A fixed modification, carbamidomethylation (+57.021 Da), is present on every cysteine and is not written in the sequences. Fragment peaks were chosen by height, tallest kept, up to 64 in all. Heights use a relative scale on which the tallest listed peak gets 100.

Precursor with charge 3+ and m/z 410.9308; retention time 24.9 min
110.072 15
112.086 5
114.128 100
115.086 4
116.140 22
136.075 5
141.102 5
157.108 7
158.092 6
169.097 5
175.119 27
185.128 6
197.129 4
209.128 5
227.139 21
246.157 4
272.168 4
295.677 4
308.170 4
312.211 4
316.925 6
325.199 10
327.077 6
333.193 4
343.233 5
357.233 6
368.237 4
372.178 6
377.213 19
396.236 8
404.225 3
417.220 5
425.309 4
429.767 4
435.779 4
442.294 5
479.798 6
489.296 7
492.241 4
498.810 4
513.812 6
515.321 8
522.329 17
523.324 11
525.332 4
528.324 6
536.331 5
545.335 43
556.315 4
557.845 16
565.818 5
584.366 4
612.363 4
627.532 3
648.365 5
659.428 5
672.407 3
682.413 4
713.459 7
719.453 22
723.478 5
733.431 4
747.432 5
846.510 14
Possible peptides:
  [Dimethyl]-LSK[Dimethyl]VVK[Dimethyl]DTTR	probable, 90%
Monoisotopic mass: 1229.7707 Da; Mass error: -0.1 ppm; Cleavages seen: 7 of 9; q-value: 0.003; Neutral mass: 1229.771 Da
Fragment ions: 112.086 immonium R-17, 114.128 a1, 157.108 y1-18, 158.092 y1-17, 175.119 y1, 343.233 internal SK[Dimethyl]V, 377.213 y3, 492.241 y4, 536.331 y9-18^2, 545.335 y9^2, 648.365 y5, 747.432 y6, 846.510 y7

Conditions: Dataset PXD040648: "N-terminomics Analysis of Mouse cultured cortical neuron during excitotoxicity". The material is from Mus musculus. The sample: strain: C57BL/6; material: primary cortical neurons (embryonic, 7 days in vitro); medium: neurobasal medium with B27; extract: N-terminal peptide enrichment (TAILS); fraction: fraction 2. Proteins were subjected to digestion with trypsin. Mass spectrometer LTQ Orbitrap, fragmentation HCD.